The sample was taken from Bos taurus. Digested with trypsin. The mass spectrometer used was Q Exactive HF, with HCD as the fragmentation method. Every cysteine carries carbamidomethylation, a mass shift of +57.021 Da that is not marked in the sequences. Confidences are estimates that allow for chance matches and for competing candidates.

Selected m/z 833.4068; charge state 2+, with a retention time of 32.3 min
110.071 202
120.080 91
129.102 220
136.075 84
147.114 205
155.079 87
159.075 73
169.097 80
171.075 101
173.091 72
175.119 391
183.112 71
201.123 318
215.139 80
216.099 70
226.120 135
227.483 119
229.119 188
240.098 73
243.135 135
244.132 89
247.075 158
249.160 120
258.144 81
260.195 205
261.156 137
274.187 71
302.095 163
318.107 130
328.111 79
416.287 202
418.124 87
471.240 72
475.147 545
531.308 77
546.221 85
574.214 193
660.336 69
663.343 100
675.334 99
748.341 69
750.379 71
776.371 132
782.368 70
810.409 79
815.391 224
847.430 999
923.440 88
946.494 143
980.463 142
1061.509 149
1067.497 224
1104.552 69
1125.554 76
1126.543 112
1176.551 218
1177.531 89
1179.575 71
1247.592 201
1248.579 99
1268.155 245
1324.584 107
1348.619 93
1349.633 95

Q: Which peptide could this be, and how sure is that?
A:
1. EVLEQSGFTADDINK [very high]

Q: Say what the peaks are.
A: F immonium 120.08; y(1)-H2O 129.10; y(1) 147.11; a(2) 201.12; b(2) 229.12; y(2)-NH3 244.13; y(2) 261.16; internal-ADD 302.10; b(4) 471.24; y(6) 675.33; y(7) 776.37; y(8) 923.44; y(9) 980.46; y(10) 1067.50; b(11) 1177.53; y(12) 1324.58

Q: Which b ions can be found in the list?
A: b2, b4 and b11.